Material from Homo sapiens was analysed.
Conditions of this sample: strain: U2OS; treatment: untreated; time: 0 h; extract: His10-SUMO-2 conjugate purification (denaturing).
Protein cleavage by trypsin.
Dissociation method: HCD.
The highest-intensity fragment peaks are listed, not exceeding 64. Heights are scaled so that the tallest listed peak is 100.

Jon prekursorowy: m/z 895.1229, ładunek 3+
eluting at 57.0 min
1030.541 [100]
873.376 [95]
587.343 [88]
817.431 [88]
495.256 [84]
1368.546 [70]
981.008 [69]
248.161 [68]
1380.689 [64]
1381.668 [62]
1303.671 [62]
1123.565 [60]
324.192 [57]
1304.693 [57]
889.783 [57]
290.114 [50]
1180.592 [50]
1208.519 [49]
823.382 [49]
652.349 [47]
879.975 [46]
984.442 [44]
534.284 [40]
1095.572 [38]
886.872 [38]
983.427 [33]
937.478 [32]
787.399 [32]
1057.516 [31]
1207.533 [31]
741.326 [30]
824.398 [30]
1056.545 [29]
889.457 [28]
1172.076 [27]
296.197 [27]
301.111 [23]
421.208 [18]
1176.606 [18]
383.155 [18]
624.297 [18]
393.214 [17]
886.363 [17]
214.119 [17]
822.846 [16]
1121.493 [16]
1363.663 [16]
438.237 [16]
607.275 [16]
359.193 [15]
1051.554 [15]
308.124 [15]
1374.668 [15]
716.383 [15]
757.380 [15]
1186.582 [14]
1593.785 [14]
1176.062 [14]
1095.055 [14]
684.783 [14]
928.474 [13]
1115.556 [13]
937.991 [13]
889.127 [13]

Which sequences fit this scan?
(pyro)-QLVNGEVSDERVAPNFKTEPIETK 0.99

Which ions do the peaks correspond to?
1030.541 → y18++
587.343 → y5
817.431 → y7
495.256 → b5
981.008 → y17++
248.161 → y2
1380.689 → b13
1303.671 → y11
1123.565 → y20++
324.192 → b3
1180.592 → y21++
652.349 → y11++
879.975 → y15++
937.478 → y16++
787.399 → b15-H2O++
889.457 → parent-NH3+++
1172.076 → y21-NH3++
296.197 → a3
421.208 → b4-NH3
624.297 → b6
214.119 → int. VN
1363.663 → b13-NH3
438.237 → b4
607.275 → b6-NH3
359.193 → y3-H2O
716.383 → y6
1095.055 → y19++
928.474 → y16-H2O++
889.127 → parent-H2O+++

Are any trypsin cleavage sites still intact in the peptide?
2, located after R11 and K17.

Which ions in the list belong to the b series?
b3, b4, b5, b6 and b13.